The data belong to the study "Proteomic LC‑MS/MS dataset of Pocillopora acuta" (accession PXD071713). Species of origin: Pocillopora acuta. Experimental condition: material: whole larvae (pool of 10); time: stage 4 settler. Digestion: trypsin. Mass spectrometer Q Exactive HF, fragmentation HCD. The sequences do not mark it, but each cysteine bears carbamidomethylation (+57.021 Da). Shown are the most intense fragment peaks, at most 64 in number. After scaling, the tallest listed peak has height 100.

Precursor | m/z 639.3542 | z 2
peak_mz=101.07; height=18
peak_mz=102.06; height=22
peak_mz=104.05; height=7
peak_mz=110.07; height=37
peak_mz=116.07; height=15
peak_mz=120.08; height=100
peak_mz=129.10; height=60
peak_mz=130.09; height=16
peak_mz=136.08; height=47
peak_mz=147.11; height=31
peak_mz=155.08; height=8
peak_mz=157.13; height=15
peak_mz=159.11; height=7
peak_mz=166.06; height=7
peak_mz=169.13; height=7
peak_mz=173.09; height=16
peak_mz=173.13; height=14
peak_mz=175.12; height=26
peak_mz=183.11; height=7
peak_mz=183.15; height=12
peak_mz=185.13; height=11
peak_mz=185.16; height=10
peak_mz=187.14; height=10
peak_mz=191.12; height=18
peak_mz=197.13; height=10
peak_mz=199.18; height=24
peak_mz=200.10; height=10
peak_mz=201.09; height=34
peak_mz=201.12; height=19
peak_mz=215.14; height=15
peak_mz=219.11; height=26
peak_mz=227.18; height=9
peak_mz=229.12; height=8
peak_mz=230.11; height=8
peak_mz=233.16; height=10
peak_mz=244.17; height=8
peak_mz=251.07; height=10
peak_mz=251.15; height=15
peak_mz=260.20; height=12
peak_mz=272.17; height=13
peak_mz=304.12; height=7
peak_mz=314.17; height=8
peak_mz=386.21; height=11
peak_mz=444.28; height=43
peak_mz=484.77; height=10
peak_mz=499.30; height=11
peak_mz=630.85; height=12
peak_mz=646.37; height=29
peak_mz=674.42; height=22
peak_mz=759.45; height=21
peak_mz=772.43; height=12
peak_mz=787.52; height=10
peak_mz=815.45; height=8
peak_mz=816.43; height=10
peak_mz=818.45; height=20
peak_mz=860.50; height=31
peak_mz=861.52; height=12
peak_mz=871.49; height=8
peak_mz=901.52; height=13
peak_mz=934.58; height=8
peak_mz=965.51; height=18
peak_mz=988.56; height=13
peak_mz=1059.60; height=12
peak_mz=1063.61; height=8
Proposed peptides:
- FAAQTLFLNPR - 0.99
PTMs: none | Formula: C60H92N16O15 | Matched intensity: 30% | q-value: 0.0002 | Precursor neutral mass: 1276.694 Da | Order taken from the database: F1-A2
Explained peaks: y1 = 175.12 | y2 = 272.17 | y3 = 386.21 | y4 = 499.30 | y5 = 646.37 | y6 = 759.45 | y7 = 860.50 | y8 = 988.56 | y9 = 1059.60 | b2 = 219.11 | a2 = 191.12 | immonium Q = 101.07 | immonium F = 120.08
Probable co-eluting peptide: AEIFNM(+15.99)IPSLK/2 at m/z 639.84, with y1 = 147.11 | b2 = 201.09 | y2 = 260.20 | b3 = 314.17 | y4 = 444.28 | y7 = 818.45 | y8 = 965.51